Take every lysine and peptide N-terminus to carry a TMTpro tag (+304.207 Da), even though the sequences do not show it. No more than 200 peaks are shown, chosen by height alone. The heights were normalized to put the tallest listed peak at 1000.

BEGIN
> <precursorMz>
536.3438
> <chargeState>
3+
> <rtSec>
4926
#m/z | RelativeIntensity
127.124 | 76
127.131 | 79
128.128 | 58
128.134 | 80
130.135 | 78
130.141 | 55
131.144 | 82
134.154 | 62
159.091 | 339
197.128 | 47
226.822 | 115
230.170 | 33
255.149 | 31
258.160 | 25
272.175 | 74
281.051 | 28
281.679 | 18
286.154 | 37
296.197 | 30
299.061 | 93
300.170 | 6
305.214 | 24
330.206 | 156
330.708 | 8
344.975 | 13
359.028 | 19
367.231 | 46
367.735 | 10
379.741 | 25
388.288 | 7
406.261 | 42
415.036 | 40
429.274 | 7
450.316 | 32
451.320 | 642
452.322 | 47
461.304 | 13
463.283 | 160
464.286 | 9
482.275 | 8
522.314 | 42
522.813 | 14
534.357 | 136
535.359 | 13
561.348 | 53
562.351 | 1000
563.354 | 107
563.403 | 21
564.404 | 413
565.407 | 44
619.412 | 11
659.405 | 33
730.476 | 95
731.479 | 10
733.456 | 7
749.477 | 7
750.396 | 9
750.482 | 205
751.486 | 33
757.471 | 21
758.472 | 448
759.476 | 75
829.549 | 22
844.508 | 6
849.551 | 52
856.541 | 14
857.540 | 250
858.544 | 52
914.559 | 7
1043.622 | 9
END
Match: TGVPVVWIK
P(correct): 99%
Precursor error: -0.5 ppm
Intensity explained: 86%
Bond coverage: 8 of 8
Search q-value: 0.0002
Observed mass: 1606.010 Da
Order taken from the database: none
Fragment matches: tag reporter at 127.124 | tag reporter at 127.131 | tag reporter at 128.128 | tag reporter at 128.134 | tag reporter at 130.135 | tag reporter at 130.141 | tag reporter at 131.144 | tag reporter at 134.154 | imm. W at 159.091 | internal VP at 197.128 | internal VW-CO at 258.160 | internal WI-CO at 272.175 | internal VW at 286.154 | internal VPV at 296.197 | internal WI at 300.170 | intact tag at 305.214 | y3-NH3++ at 367.231 | y3-NH3++ isotope at 367.735 | b1+ at 406.261 | y1+ at 451.320 | y1+ isotope at 452.322 | b2+ at 463.283 | b2+ isotope at 464.286 | internal PVVW at 482.275 | a3+ at 534.357 | a3+ isotope at 535.359 | b3+ at 562.351 | b3+ isotope at 563.354 | y2+ at 564.404 | y2+ isotope at 565.407 | b4+ at 659.405 | a5+ at 730.476 | a5+ isotope at 731.479 | y3-NH3+ at 733.456 | y3+ at 750.482 | y3+ isotope at 751.486 | b5+ at 758.472 | b5+ isotope at 759.476 | a6+ at 829.549 | y4+ at 849.551 | b6+ at 857.540 | b6+ isotope at 858.544 | b7+ at 1043.622

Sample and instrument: Protease for the digest: trypsin. Instrument of acquisition: Orbitrap Fusion Lumos.